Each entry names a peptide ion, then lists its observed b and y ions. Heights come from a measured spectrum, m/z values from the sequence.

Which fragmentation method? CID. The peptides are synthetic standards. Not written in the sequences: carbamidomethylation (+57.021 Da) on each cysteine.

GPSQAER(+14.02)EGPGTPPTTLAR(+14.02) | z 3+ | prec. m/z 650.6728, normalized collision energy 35
242.114 : 1% [b3]
336.706 : 4% [y6²⁺]
370.172 : 3% [b4]
385.232 : 97% [y7²⁺]
435.756 : 3% [y8²⁺]
441.209 : 3% [b5]
463.720 : 4% [b9²⁺]
474.303 : 3% [y4]
512.246 : 16% [b10²⁺]
540.757 : 12% [b11²⁺]
541.304 : 1% [y11²⁺]
570.252 : 2% [b6]
575.351 : 5% [y5]
591.281 : 63% [b12²⁺]
605.825 : 2% [y12²⁺]
639.807 : 7% [b13²⁺]
672.404 : 29% [y6]
690.883 : 4% [y13²⁺]
738.857 : 1% [b15²⁺]
740.369 : 3% [b7]
755.405 : 13% [y14²⁺]
769.457 : 100% [y7]
789.381 : 1% [b16²⁺]
790.923 : 17% [y15²⁺]
845.923 : 4% [b17²⁺]
854.952 : 5% [y16²⁺]
869.411 : 5% [b8]
870.504 : 8% [y8]
881.442 : 1% [b18²⁺]
898.469 : 8% [y17²⁺]
926.433 : 18% [b9]
927.526 : 6% [y9]
1024.579 : 3% [y10]
1080.507 : 4% [b11]
1081.600 : 2% [y11]
1181.555 : 32% [b12]

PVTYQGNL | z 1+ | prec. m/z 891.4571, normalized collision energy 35
298.176 : 11% [b3]
303.166 : 2% [y3]
431.225 : 48% [y4]
461.239 : 17% [b4]
589.298 : 100% [b5]
594.288 : 43% [y5]
646.320 : 28% [b6]
695.336 : 45% [y6]
760.362 : 80% [b7]
794.404 : 9% [y7]

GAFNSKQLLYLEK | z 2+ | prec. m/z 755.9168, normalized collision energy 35
276.155 : 14% [y2]
389.239 : 34% [y3]
390.177 : 6% [b4]
477.209 : 5% [b5]
517.816 : 1% [y8²⁺]
552.303 : 100% [y4]
561.332 : 3% [y9²⁺]
605.304 : 20% [b6]
618.353 : 48% [y10²⁺]
665.387 : 47% [y5]
682.864 : 19% [b12²⁺]
691.888 : 98% [y11²⁺]
727.406 : 14% [y12²⁺]
733.363 : 17% [b7]
778.471 : 32% [y6]
846.447 : 24% [b8]
906.529 : 51% [y7]
959.531 : 61% [b9]
1121.656 : 3% [y9]
1122.594 : 37% [b10]
1235.699 : 37% [y10]
1364.721 : 23% [b12]
1382.768 : 2% [y11]

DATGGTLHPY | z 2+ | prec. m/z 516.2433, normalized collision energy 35
187.071 : 26% [b2]
279.134 : 35% [y2]
288.119 : 31% [b3]
345.140 : 9% [b4]
402.162 : 9% [b5]
416.193 : 29% [y3]
423.211 : 100% [y8²⁺]
425.706 : 1% [b9²⁺]
458.730 : 8% [y9²⁺]
503.210 : 11% [b6]
529.277 : 25% [y4]
616.294 : 9% [b7]
630.325 : 17% [y5]
687.346 : 37% [y6]
744.367 : 89% [y7]
753.353 : 35% [b8]
845.415 : 61% [y8]

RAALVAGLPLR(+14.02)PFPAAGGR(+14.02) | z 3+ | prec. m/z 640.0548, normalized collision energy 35
189.135 : 3% [y1]
228.146 : 2% [b2]
256.171 : 2% [b5²⁺]
271.656 : 3% [y6²⁺]
299.183 : 1% [b3]
303.178 : 2% [y3]
320.200 : 2% [b7²⁺]
345.190 : 1% [y7²⁺]
374.215 : 3% [y4]
376.742 : 3% [b8²⁺]
393.716 : 4% [y8²⁺]
412.267 : 4% [b4]
425.269 : 2% [b9²⁺]
445.252 : 3% [y5]
478.775 : 3% [y9²⁺]
481.811 : 2% [b10²⁺]
511.335 : 9% [b5]
535.317 : 4% [y10²⁺]
542.305 : 27% [y6]
566.869 : 23% [b11²⁺]
582.372 : 8% [b6]
583.843 : 12% [y11²⁺]
615.396 : 32% [b12²⁺]
668.896 : 10% [y13²⁺]
688.930 : 5% [b13²⁺]
689.373 : 14% [y7]
704.415 : 22% [y14²⁺]
737.456 : 4% [b14²⁺]
752.478 : 46% [b8]
753.949 : 24% [y15²⁺]
772.975 : 16% [b15²⁺]
786.426 : 100% [y8]
808.493 : 18% [b16²⁺]
810.491 : 16% [y16²⁺]
837.004 : 30% [b17²⁺]
846.009 : 46% [y17²⁺]
849.531 : 2% [b9]
865.515 : 64% [b18²⁺]
881.528 : 64% [y18²⁺]
962.615 : 18% [b10]

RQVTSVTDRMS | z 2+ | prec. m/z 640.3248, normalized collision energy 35
237.090 : 2% [y2]
285.167 : 5% [b2]
354.671 : 1% [y6²⁺]
384.235 : 3% [b3]
386.719 : 1% [b7²⁺]
393.191 : 61% [y3]
444.233 : 3% [b8²⁺]
485.283 : 4% [b4]
498.245 : 1% [y9²⁺]
508.218 : 21% [y4]
522.283 : 100% [b9²⁺]
562.274 : 2% [y10²⁺]
572.315 : 4% [b5]
587.803 : 38% [b10²⁺]
609.266 : 32% [y5]
671.383 : 17% [b6]
708.334 : 2% [y6]
772.431 : 13% [b7]
795.367 : 7% [y7]
887.458 : 97% [b8]
896.414 : 9% [y8]
995.483 : 12% [y9]
1123.541 : 20% [y10]

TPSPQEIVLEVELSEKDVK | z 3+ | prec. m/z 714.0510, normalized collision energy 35
246.181 : 18% [y2]
286.140 : 3% [b3]
361.208 : 2% [y3]
409.735 : 36% [y7²⁺]
474.256 : 1% [y8²⁺]
489.303 : 5% [y4]
511.251 : 1% [b5]
523.790 : 1% [y9²⁺]
588.311 : 2% [y10²⁺]
618.346 : 4% [y5]
640.294 : 3% [b6]
644.853 : 2% [y11²⁺]
694.388 : 6% [y12²⁺]
705.378 : 14% [y6]
750.930 : 4% [y13²⁺]
753.378 : 3% [b7]
815.451 : 6% [y14²⁺]
818.462 : 5% [y7]
852.446 : 5% [b8]
879.480 : 3% [y15²⁺]
890.472 : 2% [b16²⁺]
928.007 : 46% [y16²⁺]
947.986 : 100% [b17²⁺]
965.530 : 3% [b9]
971.523 : 40% [y17²⁺]
997.520 : 5% [b18²⁺]
1020.049 : 3% [y18²⁺]
1046.573 : 2% [y9]
1094.573 : 4% [b10]
1175.615 : 2% [y10]
1193.641 : 2% [b11]
1322.684 : 2% [b12]

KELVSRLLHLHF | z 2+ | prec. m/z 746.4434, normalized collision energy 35
303.145 : 15% [y2]
416.229 : 6% [y3]
470.297 : 2% [b4]
538.832 : 3% [b9²⁺]
553.288 : 11% [y4]
595.374 : 8% [b10²⁺]
617.875 : 9% [y10²⁺]
663.904 : 100% [b11²⁺]
666.372 : 3% [y5]
682.396 : 6% [y11²⁺]
713.430 : 5% [b6]
779.456 : 2% [y6]
826.515 : 4% [b7]
935.557 : 1% [y7]
939.599 : 21% [b8]
1022.589 : 5% [y8]
1076.657 : 18% [b9]
1121.658 : 2% [y9]
1189.742 : 35% [b10]
1234.742 : 4% [y10]

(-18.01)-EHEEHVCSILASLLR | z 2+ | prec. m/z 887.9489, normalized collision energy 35
249.098 : 2% [b2]
288.203 : 2% [y2]
378.141 : 14% [b3]
401.287 : 5% [y3]
488.319 : 13% [y4]
495.690 : 1% [b8²⁺]
507.183 : 29% [b4]
552.232 : 3% [b9²⁺]
559.356 : 23% [y5]
608.774 : 2% [b10²⁺]
634.861 : 6% [y11²⁺]
644.242 : 58% [b5]
672.440 : 33% [y6]
699.382 : 6% [y12²⁺]
743.311 : 39% [b6]
744.351 : 17% [b13²⁺]
763.903 : 10% [y13²⁺]
785.524 : 11% [y7]
800.893 : 1% [b14²⁺]
832.433 : 2% [y14²⁺]
872.556 : 28% [y8]
903.341 : 10% [b7]
990.373 : 4% [b8]
1032.587 : 100% [y9]
1103.458 : 6% [b9]
1131.655 : 50% [y10]
1216.542 : 17% [b10]
1268.714 : 28% [y11]
1287.579 : 10% [b11]
1374.611 : 2% [b12]
1397.757 : 9% [y12]
1600.779 : 3% [b14]